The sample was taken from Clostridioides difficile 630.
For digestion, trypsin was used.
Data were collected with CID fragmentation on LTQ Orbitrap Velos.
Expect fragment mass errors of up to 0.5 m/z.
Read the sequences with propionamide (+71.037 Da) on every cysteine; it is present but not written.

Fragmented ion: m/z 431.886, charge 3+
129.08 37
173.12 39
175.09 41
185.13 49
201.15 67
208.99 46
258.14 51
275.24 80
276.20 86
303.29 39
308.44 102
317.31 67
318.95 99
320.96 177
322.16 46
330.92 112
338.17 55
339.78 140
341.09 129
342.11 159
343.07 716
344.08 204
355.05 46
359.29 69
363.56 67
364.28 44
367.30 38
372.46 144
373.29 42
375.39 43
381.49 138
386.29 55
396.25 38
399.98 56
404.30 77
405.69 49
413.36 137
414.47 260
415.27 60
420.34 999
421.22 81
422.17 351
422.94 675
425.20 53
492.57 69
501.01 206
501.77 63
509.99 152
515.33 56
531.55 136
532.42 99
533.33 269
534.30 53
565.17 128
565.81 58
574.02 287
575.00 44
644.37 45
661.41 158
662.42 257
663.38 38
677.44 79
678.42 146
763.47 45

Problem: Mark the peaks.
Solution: y2 275.24 | b2 276.20 | b5++ 317.31 | b6++ or y6++ 381.49 | y8++ 509.99 | y4 533.33 | y4 isotope 534.30 | y9++ 574.02 | y5 661.41

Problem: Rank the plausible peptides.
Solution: FKQQTQEEQK
Estimated confidence: 0.99

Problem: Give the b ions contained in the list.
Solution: b2 and b5.